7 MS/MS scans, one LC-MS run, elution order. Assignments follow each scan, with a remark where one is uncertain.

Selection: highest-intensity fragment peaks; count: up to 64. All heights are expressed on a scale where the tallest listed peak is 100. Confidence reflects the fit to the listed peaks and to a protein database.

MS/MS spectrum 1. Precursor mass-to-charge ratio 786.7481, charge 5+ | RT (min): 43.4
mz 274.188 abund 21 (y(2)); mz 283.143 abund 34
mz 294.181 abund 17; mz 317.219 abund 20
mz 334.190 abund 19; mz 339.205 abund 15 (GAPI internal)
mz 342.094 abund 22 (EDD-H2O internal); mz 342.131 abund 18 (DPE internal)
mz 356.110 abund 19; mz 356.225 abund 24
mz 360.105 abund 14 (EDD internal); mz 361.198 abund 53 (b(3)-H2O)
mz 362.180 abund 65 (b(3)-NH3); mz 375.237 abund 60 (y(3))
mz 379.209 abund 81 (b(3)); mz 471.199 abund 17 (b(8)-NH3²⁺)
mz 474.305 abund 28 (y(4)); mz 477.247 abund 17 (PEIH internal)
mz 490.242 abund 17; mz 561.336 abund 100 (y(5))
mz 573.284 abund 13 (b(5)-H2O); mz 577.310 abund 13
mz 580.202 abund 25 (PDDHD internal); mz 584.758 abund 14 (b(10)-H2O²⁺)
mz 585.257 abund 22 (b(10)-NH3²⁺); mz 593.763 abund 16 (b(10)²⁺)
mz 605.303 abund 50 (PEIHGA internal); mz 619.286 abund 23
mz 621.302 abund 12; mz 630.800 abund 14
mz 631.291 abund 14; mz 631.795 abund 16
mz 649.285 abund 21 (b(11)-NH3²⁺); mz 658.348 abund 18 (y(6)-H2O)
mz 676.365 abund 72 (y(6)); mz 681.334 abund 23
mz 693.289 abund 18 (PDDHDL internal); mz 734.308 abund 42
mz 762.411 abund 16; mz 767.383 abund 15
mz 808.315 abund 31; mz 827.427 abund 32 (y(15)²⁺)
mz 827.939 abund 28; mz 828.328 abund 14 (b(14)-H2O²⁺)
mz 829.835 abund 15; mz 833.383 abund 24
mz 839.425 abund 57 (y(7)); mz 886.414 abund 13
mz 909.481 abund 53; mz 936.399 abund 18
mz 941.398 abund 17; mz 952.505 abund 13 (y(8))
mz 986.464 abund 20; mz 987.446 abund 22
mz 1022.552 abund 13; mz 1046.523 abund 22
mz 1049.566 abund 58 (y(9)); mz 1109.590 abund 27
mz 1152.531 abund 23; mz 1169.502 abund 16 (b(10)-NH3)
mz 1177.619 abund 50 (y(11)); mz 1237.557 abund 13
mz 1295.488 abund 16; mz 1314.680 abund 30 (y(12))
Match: QHIPDDHDLDQEDDEDDQDPEIHGAPIYDSVTVR with an M+1 precursor (probable)
Mods: none
Theoretical neutral mass: 3927.6943 Da
Bond coverage: 13 of 33
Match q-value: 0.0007

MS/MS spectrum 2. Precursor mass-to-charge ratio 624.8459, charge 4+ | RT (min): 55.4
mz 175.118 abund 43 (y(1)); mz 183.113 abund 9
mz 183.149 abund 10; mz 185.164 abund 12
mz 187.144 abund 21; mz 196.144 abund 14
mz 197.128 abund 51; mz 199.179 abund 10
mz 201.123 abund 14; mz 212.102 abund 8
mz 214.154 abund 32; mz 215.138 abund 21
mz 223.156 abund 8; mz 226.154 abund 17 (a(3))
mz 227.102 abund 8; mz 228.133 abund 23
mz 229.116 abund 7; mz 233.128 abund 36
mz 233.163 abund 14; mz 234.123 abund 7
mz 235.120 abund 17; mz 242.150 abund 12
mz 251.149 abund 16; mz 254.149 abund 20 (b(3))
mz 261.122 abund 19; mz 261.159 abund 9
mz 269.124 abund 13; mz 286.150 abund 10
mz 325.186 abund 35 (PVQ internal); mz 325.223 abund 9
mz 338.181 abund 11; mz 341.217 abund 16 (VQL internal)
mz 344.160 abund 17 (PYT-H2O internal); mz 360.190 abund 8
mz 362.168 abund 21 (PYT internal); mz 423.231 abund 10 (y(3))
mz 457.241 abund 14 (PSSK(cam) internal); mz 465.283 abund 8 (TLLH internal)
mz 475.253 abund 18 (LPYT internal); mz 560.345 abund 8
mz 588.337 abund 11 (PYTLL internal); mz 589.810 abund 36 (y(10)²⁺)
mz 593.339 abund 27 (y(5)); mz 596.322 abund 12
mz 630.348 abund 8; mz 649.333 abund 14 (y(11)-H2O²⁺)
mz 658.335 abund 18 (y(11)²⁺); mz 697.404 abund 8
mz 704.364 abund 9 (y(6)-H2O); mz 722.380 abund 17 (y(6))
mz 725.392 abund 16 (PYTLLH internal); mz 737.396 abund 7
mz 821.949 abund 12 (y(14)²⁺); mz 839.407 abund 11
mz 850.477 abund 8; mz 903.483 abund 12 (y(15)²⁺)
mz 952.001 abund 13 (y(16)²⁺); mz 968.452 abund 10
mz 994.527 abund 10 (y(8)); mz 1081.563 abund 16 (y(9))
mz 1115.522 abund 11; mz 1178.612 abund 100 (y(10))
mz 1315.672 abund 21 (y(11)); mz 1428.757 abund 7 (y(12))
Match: VGPVQLPYTLLHPSSK(cam)EGLTFR (possible)

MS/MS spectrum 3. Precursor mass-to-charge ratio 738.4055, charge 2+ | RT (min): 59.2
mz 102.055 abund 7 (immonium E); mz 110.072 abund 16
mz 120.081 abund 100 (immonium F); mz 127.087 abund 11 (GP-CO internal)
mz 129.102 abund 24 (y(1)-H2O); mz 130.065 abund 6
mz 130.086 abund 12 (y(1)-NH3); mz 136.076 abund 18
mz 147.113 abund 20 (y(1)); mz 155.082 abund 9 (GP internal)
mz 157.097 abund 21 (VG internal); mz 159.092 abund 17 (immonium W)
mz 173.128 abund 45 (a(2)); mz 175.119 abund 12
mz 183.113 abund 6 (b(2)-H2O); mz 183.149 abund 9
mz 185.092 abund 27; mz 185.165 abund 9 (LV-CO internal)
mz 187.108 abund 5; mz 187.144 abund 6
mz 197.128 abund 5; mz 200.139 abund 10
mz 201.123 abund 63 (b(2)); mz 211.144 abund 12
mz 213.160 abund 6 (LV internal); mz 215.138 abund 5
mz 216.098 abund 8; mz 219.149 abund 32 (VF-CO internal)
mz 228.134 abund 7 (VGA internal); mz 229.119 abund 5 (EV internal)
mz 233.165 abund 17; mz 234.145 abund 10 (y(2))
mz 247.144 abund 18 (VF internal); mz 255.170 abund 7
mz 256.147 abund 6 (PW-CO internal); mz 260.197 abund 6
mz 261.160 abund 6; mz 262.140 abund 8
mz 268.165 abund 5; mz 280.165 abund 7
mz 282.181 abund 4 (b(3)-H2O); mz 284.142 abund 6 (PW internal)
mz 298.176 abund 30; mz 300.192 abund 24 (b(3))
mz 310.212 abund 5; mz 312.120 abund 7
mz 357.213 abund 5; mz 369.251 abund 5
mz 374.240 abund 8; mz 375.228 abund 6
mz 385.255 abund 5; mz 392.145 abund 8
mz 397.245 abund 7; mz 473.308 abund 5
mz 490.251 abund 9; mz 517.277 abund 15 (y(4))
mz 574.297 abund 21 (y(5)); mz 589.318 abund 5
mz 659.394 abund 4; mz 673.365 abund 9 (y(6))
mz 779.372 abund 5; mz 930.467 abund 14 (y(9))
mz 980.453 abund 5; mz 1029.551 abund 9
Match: SLVFVGAEVGPWSK (probable)
Mods: none
Theoretical neutral mass: 1474.7820 Da
Precursor mass error: +9.8 ppm
Bond coverage: 8 of 13
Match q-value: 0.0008
Specificity: one end was not made by the enzyme

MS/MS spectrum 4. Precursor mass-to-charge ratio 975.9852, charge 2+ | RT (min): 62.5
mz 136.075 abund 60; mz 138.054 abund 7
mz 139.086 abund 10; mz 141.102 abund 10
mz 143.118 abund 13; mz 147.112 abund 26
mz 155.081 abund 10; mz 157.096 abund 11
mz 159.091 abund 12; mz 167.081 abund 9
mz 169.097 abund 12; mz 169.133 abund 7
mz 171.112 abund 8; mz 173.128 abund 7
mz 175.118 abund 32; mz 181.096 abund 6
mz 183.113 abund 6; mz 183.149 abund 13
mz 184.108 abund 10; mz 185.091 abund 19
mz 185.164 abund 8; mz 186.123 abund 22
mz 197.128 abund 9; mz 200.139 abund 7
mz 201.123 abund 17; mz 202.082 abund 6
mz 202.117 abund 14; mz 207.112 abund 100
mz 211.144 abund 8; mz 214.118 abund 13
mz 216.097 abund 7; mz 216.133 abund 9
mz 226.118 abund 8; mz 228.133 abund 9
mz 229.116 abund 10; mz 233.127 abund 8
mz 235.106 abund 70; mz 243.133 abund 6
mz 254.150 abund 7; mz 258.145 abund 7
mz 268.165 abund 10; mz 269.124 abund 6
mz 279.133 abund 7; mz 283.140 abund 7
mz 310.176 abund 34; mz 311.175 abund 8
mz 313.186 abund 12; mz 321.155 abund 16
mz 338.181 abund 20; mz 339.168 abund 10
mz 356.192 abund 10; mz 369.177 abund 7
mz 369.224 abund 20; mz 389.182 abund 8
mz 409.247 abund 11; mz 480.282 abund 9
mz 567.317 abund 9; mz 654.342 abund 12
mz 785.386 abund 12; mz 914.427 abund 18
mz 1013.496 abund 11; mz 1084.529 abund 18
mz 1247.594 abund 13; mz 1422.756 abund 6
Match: unassigned

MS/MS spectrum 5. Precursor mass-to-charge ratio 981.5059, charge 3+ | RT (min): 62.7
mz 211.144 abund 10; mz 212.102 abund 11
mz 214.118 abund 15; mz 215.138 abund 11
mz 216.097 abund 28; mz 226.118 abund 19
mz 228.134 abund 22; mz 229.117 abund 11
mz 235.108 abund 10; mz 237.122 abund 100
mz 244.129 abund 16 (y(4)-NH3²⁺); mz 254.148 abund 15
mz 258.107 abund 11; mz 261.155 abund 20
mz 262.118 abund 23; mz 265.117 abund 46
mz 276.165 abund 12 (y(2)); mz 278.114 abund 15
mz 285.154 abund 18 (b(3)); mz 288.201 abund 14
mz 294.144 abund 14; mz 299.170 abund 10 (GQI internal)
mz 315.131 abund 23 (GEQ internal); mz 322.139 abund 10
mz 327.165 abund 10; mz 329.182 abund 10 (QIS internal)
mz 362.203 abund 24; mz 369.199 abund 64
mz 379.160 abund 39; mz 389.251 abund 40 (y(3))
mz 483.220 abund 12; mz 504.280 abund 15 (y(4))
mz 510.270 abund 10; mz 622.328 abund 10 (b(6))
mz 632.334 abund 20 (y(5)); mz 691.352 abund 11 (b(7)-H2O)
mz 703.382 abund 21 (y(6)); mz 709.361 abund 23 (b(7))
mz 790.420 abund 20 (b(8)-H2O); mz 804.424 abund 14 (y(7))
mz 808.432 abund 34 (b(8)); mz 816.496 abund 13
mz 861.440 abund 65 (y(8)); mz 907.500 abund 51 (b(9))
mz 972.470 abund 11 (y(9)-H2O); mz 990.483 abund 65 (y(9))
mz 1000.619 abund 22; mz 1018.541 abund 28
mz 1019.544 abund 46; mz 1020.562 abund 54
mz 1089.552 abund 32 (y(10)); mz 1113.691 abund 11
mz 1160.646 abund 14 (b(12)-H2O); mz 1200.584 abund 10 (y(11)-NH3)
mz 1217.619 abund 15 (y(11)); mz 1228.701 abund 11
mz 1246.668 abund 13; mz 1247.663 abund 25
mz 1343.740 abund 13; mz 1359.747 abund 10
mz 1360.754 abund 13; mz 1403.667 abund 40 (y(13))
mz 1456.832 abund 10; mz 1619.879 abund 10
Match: VGQISHSVVLGTFNVGEQVEGTAQDLTR with an M+1 precursor (probable)
Mods: none
Theoretical neutral mass: 2940.4941 Da
Bond coverage: 16 of 27
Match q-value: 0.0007

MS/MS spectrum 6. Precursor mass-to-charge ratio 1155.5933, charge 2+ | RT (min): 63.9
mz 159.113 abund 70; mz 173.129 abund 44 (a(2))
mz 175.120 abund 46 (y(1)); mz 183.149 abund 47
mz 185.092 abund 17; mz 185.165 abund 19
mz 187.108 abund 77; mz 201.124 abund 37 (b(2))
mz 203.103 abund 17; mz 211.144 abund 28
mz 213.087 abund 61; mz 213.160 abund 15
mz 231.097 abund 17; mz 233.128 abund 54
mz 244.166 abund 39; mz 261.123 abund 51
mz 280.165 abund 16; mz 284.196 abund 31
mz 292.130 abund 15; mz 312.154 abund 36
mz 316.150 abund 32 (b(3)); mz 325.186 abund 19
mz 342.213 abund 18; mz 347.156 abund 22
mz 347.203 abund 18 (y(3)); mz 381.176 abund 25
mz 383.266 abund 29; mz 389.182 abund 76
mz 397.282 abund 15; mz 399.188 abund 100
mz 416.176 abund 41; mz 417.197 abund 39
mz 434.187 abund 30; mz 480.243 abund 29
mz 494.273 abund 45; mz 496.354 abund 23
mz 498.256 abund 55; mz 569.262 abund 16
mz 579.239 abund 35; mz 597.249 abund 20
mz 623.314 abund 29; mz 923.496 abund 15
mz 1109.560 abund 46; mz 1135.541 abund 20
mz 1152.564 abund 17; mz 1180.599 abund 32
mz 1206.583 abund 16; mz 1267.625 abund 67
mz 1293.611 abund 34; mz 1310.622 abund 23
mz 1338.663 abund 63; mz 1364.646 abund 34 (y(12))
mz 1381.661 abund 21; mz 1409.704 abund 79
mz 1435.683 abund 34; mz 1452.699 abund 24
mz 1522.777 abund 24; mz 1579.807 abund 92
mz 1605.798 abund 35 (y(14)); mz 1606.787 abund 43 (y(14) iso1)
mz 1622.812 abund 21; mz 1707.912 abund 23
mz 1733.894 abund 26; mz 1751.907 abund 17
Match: ISDFGLAKLMPEGKDTC(cam)VTAR with an M+1 precursor (possible); else LSDIRRHTSSNNGFPNELPR (unlikely)

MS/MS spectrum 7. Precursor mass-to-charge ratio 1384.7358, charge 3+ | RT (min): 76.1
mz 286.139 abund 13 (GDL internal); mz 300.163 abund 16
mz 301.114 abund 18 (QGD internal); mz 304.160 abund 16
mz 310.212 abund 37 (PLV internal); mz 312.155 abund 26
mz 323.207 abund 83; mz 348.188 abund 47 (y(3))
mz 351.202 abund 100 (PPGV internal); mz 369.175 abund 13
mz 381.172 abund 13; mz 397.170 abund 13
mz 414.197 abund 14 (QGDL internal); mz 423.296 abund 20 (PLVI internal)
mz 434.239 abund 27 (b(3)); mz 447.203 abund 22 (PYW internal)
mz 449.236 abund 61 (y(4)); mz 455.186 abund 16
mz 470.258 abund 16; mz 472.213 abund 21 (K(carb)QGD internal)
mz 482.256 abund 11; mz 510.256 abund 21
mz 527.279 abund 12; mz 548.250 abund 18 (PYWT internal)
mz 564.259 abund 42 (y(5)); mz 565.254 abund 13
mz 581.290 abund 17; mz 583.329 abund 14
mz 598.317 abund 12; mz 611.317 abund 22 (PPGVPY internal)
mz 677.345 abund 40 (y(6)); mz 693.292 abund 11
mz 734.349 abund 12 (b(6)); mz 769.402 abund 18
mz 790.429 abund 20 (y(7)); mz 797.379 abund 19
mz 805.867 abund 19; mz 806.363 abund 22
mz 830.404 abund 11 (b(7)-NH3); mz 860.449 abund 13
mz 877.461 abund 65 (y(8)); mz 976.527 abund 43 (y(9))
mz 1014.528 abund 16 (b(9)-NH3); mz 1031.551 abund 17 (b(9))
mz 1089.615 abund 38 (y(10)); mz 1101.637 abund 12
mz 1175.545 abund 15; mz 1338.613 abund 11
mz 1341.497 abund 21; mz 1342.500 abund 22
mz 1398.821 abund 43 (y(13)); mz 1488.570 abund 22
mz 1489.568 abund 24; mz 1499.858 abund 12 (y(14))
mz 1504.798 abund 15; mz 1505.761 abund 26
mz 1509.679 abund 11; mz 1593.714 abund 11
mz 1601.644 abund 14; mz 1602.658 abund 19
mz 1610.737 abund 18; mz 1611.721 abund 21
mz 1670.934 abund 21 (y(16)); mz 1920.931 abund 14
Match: YVK(carb)QGDLIAIPPGVPYWTYNYGNTPLVIVSLLDTSNK (possible)

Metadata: The proteins were cleaved with trypsin. Fragment ions were generated by HCD.